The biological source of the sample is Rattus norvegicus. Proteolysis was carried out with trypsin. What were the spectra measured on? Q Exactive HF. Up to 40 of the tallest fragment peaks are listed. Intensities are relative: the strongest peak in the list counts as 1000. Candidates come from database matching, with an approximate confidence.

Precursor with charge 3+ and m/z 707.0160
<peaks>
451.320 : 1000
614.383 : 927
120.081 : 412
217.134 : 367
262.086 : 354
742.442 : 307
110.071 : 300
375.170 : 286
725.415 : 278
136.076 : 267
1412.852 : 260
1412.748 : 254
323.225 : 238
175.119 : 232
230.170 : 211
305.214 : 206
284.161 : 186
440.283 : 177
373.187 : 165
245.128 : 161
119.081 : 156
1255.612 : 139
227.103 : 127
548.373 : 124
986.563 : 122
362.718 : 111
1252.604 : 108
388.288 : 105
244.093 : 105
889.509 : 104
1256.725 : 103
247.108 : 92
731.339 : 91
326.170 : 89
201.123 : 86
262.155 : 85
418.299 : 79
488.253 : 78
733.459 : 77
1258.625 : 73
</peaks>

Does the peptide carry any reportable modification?
Yes. Modification entry: carbamidomethylation on C2 and a TMTpro tag on K15.

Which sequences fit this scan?
TC(+57.02)LLNETGDEPFQYK(+304.21), 99%

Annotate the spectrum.
immonium F 120.08, immonium Y 136.08, int(PF-CO) 217.13, int(EP) 227.10, int(NE) 244.09, int(PF) 245.13, b2 262.09, intact tag 305.21, int(PFQ) 373.19, b3 375.17, y1 451.32, b4 488.25, y2 614.38, y3-NH3 725.42, b6 731.34, y3 742.44, y4 889.51, y5 986.56

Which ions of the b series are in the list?
b2, b3, b4 and b6.